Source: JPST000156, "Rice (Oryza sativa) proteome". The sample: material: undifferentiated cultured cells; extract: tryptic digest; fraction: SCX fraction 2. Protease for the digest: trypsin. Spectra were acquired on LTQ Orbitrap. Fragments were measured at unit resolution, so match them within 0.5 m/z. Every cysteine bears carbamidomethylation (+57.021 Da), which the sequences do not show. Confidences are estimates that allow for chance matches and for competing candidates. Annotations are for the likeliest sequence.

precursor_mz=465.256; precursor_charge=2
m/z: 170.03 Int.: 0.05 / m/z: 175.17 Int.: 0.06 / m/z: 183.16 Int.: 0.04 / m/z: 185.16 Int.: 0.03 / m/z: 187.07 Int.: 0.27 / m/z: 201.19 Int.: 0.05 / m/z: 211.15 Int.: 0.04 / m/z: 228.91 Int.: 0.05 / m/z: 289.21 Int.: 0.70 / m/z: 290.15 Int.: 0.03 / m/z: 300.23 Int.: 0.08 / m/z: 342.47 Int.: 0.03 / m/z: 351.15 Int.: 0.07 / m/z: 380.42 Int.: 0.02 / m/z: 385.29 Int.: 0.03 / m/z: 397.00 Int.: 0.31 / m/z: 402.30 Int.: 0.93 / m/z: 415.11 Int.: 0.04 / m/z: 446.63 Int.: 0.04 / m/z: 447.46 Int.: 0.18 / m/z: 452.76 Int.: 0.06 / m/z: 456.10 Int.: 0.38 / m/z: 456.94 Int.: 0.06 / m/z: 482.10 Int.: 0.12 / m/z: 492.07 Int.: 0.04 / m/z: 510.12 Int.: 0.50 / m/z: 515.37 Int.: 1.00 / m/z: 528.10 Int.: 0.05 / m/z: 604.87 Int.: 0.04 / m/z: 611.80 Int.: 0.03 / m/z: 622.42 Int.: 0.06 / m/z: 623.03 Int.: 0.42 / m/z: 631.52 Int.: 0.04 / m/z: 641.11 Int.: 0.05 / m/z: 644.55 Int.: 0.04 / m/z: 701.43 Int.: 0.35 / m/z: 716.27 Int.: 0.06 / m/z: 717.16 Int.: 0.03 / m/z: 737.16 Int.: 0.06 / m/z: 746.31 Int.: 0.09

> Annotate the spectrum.
mz,ion
515.37,y4
402.30,y3
289.21,y2
456.10,prec-H2O++
701.43,y6
175.17,y1
201.19,a2
211.15,b2-H2O
644.55,y5
385.29,y3-NH3

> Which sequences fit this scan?
EVGEIINR
How sure: 99%

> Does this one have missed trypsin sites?
No missed sites.